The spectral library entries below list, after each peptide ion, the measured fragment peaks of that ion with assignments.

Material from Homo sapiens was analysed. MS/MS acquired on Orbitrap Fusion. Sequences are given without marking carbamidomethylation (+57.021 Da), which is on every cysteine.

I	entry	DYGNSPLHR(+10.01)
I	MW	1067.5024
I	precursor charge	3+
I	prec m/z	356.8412
122.084=3
127.050=22
135.067=8
136.075=94 Y immonium
146.060=27
147.044=4
155.045=18
156.076=4
156.090=3
157.060=9
157.097=6 int SP-CO
160.075=3
161.596=4 y2^2
167.081=3 int SP-H2O
167.103=5
172.071=27 int GN
174.055=3
174.087=4 int NS-CO
183.149=9
184.125=3
185.091=3 int SP
185.127=62 y1
188.070=14
191.081=7
196.072=4
202.082=3 int NS
206.081=19
214.082=7
216.065=4
224.066=5
231.076=10
233.091=14
234.075=5
241.093=3 int GNS-H2O
242.076=7
251.102=100 a2
251.150=6 int LH
254.113=3
259.103=5 int GNS
259.156=8
266.665=28 y4^2
280.165=4
286.010=3
286.144=4
301.175=8 y5-H2O^2
304.165=15
310.181=8 y5^2
311.134=8
322.185=55 y2
348.197=5 int PLH
350.175=3
358.689=4 y6-NH3^2
378.195=3
387.199=4 y7-NH3^2
417.245=5
434.268=3
435.269=48 y3
445.252=4
514.301=9
531.319=4
532.322=75 y4
601.336=4
619.353=23 y5
790.415=4 y7
Confidence: 99%

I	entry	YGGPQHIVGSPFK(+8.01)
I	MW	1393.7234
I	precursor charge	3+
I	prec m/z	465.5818
120.081=31 F immonium
120.089=4
123.044=5
129.102=8
136.064=5
136.076=100 Y immonium
137.104=15
137.117=15 y1-H2O
143.118=33
147.044=10
149.045=6
151.043=5
152.058=5
152.261=4
155.128=14 y1
171.113=6
188.515=5
193.100=5 a2
221.093=6 b2
223.065=8
226.120=6
242.159=12
302.196=8 y2
342.017=5
343.019=12
343.208=11
344.019=18
355.073=20
360.030=10
361.028=31
362.029=50
363.027=13
392.204=8
399.251=17 y3
432.091=32
433.086=6
448.130=6
477.219=7
522.260=10
525.292=7 y5-H2O
543.308=11 y5
590.306=9
612.346=16
616.343=9 y12^2
635.341=11
642.376=17 y6
689.379=7
731.396=6
755.460=7 y7
782.405=10
833.437=7
853.484=11
858.074=6
881.482=11
892.509=6 y8
905.398=5
Confidence: 99%

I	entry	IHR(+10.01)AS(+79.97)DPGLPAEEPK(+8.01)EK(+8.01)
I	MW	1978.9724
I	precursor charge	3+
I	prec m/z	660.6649
126.065=8
130.049=5
136.061=55
137.115=20 y1-H2O
141.101=16 int PA-CO
152.056=32
155.081=8 int PG
155.126=6 y1
169.096=14 int PA
192.076=9
216.087=14
234.168=17 int PK(+8.01)
240.170=5
266.157=6 y2-H2O
268.165=6 int PGL
272.171=14
284.168=8 y2
285.100=6
298.139=7 int PAE
312.048=13
330.059=10
336.129=9
336.676=7 b6-H3PO4^2
363.210=8 int EPK(+8.01)
385.664=12 b6^2
400.128=11
406.160=5
413.712=34 b8-H3PO4^2
427.181=13 int PAEE
448.703=6
456.257=11
462.701=38 b8^2
463.254=7 y8-H2O^2
470.255=16 b9-H3PO4^2
472.256=91 y8^2
499.319=5 y4-H2O
505.246=16
516.330=5
517.331=54 y4
519.244=6 b9^2
557.318=7
606.640=5
627.970=8
646.372=10 y5
672.344=36 b6-H3PO4
693.364=7
741.893=38
757.404=6 y6-H2O
770.322=34 b6
771.339=13 b6 isotope
775.416=22 y6
789.387=7
790.880=7
807.398=6
826.419=23 b8-H3PO4
846.453=38 y7
911.508=17
924.395=34 b8
939.502=30 b9-H3PO4
942.506=7
943.506=100 y8
1009.483=16 a9
1037.479=30 b9
1211.622=5
Confidence: 99%

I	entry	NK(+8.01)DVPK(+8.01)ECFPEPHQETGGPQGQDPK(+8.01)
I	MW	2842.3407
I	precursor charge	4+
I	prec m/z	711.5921
120.080=4 F immonium
137.116=36 y1-H2O
155.126=8 y1
187.107=5
192.122=8
206.137=5
207.123=4 int PH-CO
217.106=20
223.107=7
226.118=5 int PQ
227.102=5 int PE
234.132=14 b2-NH3
234.169=23 y2-H2O
235.118=11 int PH
251.159=6 b2
252.179=100 y2
262.128=5
366.186=12 b3
367.203=4 y3
389.202=4 y7^2
448.230=4 b4-NH3
465.254=20 b4
523.247=4 int PK(+8.01)EC
526.226=9 int PQGQD
552.285=11 y5
553.785=4
583.252=4
616.295=4
640.328=8
653.336=7
653.838=11
662.337=4 y6-H2O
662.838=5
663.320=6 y6-NH3
670.310=14 int PK(+8.01)ECF
680.334=4
680.828=5 b11^2
681.329=6 b11^2 isotope
685.825=4
693.826=4 y13^2
694.322=6 y13^2 isotope
707.319=4
733.843=4 y14-NH3^2
734.343=4 y14-NH3^2 isotope
741.327=4
742.351=24 y14^2
777.396=7 y7
793.702=9 y21^3
797.879=4 b13^2
834.416=6 y8
855.399=14 y16^2
865.065=5 y23^3
891.436=12 y9
896.403=11
992.483=13 y10
1025.458=4 b18-NH3^2
1033.978=8 b18^2
1064.462=7 y19-H2O^2
1073.482=4
1121.527=10 y11
1134.547=4 b9
1232.533=11
1249.584=6 y12
1458.612=5
Confidence: 99%

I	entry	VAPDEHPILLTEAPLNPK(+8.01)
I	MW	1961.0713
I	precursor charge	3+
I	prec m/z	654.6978
127.048=9
136.060=29
137.115=5 y1-H2O
143.116=60 a2
152.055=20
169.132=7
171.111=36 b2
197.125=8
203.100=7 int TE-CO
211.143=5 int PI
216.085=12
227.099=10
231.094=14 int TE
234.166=8 y2-H2O
252.176=46 y2
267.105=16 int EH
288.680=22 y5^2
302.131=7 int TEA
310.209=11
325.183=33 int PLN
331.164=54
345.162=31
349.191=10 y3-NH3
356.139=11
366.218=19 y3
387.706=6
396.218=7 int APLN
401.703=48
424.141=11
444.245=6
458.244=10
465.203=16
479.299=7 y4
493.197=49
499.762=20
508.765=6
559.321=7 y5-NH3
564.288=6
573.289=7
576.351=100 y5
590.250=7
647.387=55 y6
689.315=24 int PDEHPI
710.405=5
718.909=7
724.414=5
774.407=8
776.426=45 y7
802.395=32
877.472=55 y8
887.471=8 y16-H2O^2
896.472=36 y16^2
915.477=25
972.508=14 b9
990.550=21 y9
998.513=7
1016.526=6
1085.597=5
1103.626=15 y10
1127.543=5
1145.552=7
1216.593=13
1299.747=34
1541.775=5
Confidence: 99%